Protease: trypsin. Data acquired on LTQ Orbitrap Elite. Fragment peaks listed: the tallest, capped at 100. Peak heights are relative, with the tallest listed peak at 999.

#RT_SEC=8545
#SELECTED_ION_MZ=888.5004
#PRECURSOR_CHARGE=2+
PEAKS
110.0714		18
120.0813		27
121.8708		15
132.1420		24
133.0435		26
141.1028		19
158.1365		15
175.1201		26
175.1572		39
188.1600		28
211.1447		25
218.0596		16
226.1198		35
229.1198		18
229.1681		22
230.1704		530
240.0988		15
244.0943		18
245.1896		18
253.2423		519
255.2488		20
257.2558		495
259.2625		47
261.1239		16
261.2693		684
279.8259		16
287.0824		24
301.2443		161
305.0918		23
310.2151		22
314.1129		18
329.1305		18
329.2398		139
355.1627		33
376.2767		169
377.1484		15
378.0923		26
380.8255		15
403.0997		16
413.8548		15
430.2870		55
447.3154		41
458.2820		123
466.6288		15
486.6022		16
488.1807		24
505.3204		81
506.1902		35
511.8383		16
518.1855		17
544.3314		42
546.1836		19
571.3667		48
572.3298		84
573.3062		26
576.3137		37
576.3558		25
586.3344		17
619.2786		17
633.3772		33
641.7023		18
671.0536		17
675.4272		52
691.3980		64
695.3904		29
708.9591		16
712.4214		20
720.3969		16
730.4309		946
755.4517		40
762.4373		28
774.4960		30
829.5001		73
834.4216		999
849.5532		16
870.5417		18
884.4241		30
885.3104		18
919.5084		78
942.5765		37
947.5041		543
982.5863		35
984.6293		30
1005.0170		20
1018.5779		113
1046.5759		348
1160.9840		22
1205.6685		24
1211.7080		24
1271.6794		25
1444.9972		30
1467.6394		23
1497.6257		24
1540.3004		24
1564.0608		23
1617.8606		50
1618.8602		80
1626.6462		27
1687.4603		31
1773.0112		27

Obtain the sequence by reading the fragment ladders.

The precursor ion at m/z 888.5004 carries charge 2+, so its neutral mass is 1774.986 Da.

In the y series, reading runs from the C-terminus and begins at water plus a proton (19.018):
y1 376.2767: +357.2589 = K(+229.16)
y2 505.3204: +129.0437 = E
y3 633.3772: +128.0568 = Q
y4 730.4309: +97.0537 = P
y5 829.5001: +99.0692 = V
y6 942.5765: +113.0764 = L/I
MH+ exceeds the last y ion by 833.42, corresponding to an unread stretch

From a start of one proton (1.007), the b ions read from the N-terminal end:
b1 329.2398: +328.2325 = V with the terminal +229.16
b2 458.2820: +129.0422 = E
b3 572.3298: +114.0478 = N
b5 834.4216: +262.0918 = possibly D + F, or M + M (order not shown)
b6 947.5041: +113.0825 = L/I
b7 1046.5759: +99.0718 = V
b9 1271.6794: +225.1035 = possibly P + Q (order not shown)
From the final b ion to the whole peptide (MH+ minus water): 486.30 = possibly E + K(+229.16) (order not shown)

Result: (tmt)-VEN{262.0918}LVPQEK(tmt), incomplete where a mass is shown. Leu and Ile weigh the same, so both are written L.

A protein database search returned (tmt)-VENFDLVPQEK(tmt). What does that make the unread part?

- FD: calculated 262.095, observed 262.0918
Calculated mass 1774.987 Da; observed 1774.986 Da.

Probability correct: 0.99
Fragment matches: 834.4216 is b5, 730.4309 is y4, 947.5041 is b6, 230.1704 is cleaved tag, 1046.5759 is b7, 376.2767 is y1, 301.2443 is a1, 329.2398 is b1, 458.2820 is b2, 1018.5779 is a7, 572.3298 is b3, 505.3204 is y2, 919.5084 is a6, 829.5001 is y5, 430.2870 is a2, 544.3314 is a3, 942.5765 is y6, 226.1198 is int. PQ, 506.1902 is int. ENFD, 633.3772 is y3, 355.1627 is int. PQE, 120.0813 is imm. F, 1271.6794 is b9, 310.2151 is int. LVP, 712.4214 is y4-H2O, 229.1198 is int. DL, 244.0943 is int. EN, 377.1484 is int. NFD